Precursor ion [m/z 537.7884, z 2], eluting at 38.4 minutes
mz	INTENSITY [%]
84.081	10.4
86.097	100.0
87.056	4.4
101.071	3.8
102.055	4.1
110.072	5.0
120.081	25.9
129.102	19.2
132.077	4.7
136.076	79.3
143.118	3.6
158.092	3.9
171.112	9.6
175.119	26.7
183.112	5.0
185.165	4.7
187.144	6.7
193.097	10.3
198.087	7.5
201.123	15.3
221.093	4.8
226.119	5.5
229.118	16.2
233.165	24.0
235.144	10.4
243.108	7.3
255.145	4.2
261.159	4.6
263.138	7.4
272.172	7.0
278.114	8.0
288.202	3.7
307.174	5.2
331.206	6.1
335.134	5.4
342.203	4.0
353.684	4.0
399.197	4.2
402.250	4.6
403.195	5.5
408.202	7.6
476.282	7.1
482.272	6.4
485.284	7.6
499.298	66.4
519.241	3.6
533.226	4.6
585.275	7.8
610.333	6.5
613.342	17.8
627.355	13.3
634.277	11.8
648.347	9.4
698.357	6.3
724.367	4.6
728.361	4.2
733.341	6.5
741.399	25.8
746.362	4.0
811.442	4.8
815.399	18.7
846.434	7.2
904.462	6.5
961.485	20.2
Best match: IGYNQPAGVR [99%]
Precursor error: +0.4 ppm
Explained intensity: 56%
Bonds covered: 8 of 9
Precursor neutral mass: 1073.562 Da
Residues the ladder does not order: G8-V9
Assigned peaks:
86.097 → imm(L/I)
136.076 → imm(Y)
499.298 → y5
175.119 → y1
741.399 → y7
961.485 → y9
627.355 → y6
193.097 → int GY-CO
171.112 → b2
278.114 → int YN
243.108 → int NQ
904.462 → y8
610.333 → y6-NH3
482.272 → y5-NH3
331.206 → y3
226.119 → int QP
335.134 → int GYN
221.093 → int GY
402.250 → y4
724.367 → y7-NH3
87.056 → imm(N)
158.092 → y1-NH3
101.071 → imm(Q)
143.118 → a2

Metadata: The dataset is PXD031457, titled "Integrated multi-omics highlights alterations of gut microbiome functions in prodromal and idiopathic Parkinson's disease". Recorded for this sample: organism: human gut metagenome; material: feces. Proteolysis was carried out with trypsin. Instrument = Q Exactive HF.